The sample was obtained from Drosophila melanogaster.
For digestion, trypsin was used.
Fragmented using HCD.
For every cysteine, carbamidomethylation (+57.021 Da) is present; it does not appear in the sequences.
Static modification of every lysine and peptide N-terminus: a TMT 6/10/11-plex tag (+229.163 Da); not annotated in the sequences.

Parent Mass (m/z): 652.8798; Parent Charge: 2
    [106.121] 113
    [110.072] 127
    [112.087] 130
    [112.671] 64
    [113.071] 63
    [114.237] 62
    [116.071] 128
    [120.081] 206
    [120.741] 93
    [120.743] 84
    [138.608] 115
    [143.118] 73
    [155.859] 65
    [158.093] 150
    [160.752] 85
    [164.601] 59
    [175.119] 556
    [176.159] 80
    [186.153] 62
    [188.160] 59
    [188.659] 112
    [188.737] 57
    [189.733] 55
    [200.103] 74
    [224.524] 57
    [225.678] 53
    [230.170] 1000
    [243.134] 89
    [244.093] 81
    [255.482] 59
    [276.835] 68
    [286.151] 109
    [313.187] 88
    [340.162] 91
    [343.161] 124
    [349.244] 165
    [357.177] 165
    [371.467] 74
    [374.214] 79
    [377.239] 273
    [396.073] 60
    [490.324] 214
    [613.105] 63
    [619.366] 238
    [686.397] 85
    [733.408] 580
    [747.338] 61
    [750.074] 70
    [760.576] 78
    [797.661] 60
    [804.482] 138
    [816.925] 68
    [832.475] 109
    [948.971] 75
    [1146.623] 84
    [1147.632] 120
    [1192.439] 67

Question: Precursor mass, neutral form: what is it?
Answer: First m/z − 1.00728, then × 2: 1303.745 Da.

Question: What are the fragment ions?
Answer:
  175.12 y1
  374.21 y3
  686.40 y6
  377.24 b1
  490.32 b2
  619.37 b3
  733.41 b4
  832.48 b5
  158.09 y1-NH3
  286.15 y2-NH3
  349.24 a1
  804.48 a5
  313.19 internal NVV
  343.16 internal ENV
  357.18 internal LEN
  112.09 immonium R-NH3
  120.08 immonium F
  230.17 tag ion

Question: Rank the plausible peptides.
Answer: FLENVVAQR [very high]

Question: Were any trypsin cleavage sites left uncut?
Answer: Count: 0.

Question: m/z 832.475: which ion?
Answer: The identity of the m/z 832.475 peak is b5: the first 5 residues (FLENV), charge 1+.

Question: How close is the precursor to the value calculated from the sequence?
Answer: theoretical_mz=652.8798; error=-0.1 ppm.